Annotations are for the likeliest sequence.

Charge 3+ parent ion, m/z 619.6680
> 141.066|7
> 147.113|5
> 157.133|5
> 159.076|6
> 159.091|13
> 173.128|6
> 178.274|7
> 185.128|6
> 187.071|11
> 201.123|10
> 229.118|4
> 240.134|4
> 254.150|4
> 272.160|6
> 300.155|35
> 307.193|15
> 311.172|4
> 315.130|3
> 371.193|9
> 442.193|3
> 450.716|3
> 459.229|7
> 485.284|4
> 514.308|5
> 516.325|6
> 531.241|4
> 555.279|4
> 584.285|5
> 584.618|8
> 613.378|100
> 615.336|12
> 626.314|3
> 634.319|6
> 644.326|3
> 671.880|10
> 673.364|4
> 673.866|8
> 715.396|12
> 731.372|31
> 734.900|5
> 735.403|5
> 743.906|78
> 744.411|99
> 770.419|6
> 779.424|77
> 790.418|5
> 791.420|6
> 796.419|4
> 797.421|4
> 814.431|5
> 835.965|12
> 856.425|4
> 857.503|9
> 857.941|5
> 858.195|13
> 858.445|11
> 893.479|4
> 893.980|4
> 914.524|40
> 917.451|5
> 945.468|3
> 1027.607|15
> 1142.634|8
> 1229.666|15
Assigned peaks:
147.113 → y1 +K
516.325 → y5
613.378 → y6 +P
307.193 → y6^2
857.503 → y8 +LM
914.524 → y9 +G
1027.607 → y10 +L
514.308 → y10^2
1142.634 → y11 +D
1229.666 → y12 +S
615.336 → y12^2
671.880 → y13^2 +I
715.396 → y14^2 +S
743.906 → y15^2 +G
779.424 → y16^2 +A
835.965 → y17^2 +I
893.479 → y18^2 +D
187.071 → b2 +AD
300.155 → b3 +I
371.193 → b4 +A
734.900 → y15-H2O^2
770.419 → y16-H2O^2
159.076 → a2
272.160 → a3
157.133 → int. IA-CO
173.128 → int. SI-CO
185.128 → int. IA
201.123 → int. SI
229.118 → int. DI
735.403 → y15-H2O^2 isotope
744.411 → y15^2 isotope
893.980 → y18^2 isotope
Putative peptide: ADIAGSISDLGLMPGGRVK
P(correct): 0.99
Modified residues: none
Calculated monoisotopic mass: 1855.9826 Da
Error: -0.2 ppm
Intensity explained: 76%
From protein: Cytoplasmic dynein 2 intermediate chain 1 (DYNC2I1, Q8WVS4)
Protein positions: 819-837
Neutral mass: 1855.982 Da
Order not fixed by the main ion series: L12-M13, G15-V18

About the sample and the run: The study covers Homo sapiens and Mus musculus. Proteins were digested with trypsin. Note that the data were acquired on Orbitrap Fusion Lumos with HCD fragmentation.